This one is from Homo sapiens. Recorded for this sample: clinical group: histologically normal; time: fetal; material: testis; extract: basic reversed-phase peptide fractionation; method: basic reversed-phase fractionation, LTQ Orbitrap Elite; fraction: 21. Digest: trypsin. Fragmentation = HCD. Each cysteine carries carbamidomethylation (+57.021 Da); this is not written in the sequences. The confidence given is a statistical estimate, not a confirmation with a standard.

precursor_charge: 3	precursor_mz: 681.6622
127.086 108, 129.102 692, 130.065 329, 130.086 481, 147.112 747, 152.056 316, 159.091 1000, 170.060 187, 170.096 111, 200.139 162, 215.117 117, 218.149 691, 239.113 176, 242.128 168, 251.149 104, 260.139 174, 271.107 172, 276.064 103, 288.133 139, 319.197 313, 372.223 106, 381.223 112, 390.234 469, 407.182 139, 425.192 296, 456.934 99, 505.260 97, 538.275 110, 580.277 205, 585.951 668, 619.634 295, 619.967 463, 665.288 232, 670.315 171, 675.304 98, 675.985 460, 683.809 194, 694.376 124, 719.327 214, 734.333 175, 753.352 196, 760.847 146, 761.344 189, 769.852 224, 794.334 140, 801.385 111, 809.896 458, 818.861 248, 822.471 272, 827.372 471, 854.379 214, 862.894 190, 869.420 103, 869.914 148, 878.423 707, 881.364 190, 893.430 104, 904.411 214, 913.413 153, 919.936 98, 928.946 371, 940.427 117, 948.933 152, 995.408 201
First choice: WTHLRKPENSECDATAK - firm
Backbone bonds with an ion: 15 of 16; Protein match: Sortilin (SORT1, Q99523); Species: Homo sapiens; Order not fixed by the main ion series: P7-E8
Peak identities:
m/z 129.102: y1-H2O
m/z 130.086: y1-NH3
m/z 147.112: y1
m/z 159.091: immonium W
m/z 200.139: y2-H2O
m/z 218.149: y2
m/z 239.113: int(TH)
m/z 251.149: int(HL)
m/z 260.139: a2
m/z 276.064: int(CD)
m/z 288.133: b2
m/z 319.197: y3
m/z 372.223: y4-H2O
m/z 390.234: y4
m/z 407.182: b3-H2O
m/z 425.192: b3
m/z 505.260: y5
m/z 538.275: b4
m/z 585.951: y15+++
m/z 619.634: y16+++
m/z 619.967: y16+++ M+1
m/z 665.288: y6
m/z 675.304: y12++
m/z 675.985: prec-NH3+++
m/z 694.376: b5
m/z 753.352: y13++
m/z 760.847: b12-H2O++
m/z 761.344: b12-NH3++
m/z 794.334: y7
m/z 801.385: y14-NH3++
m/z 809.896: y14++
m/z 818.861: b13-NH3++
m/z 822.471: b6
m/z 827.372: b13++
m/z 854.379: b14-NH3++
m/z 862.894: b14++
m/z 869.420: y15-H2O++
m/z 869.914: y15-NH3++
m/z 878.423: y15++
m/z 881.364: y8
m/z 904.411: b15-H2O++
m/z 913.413: b15++
m/z 919.936: y16-H2O++
m/z 928.946: y16++
m/z 940.427: b16-NH3++
m/z 948.933: b16++
m/z 995.408: y9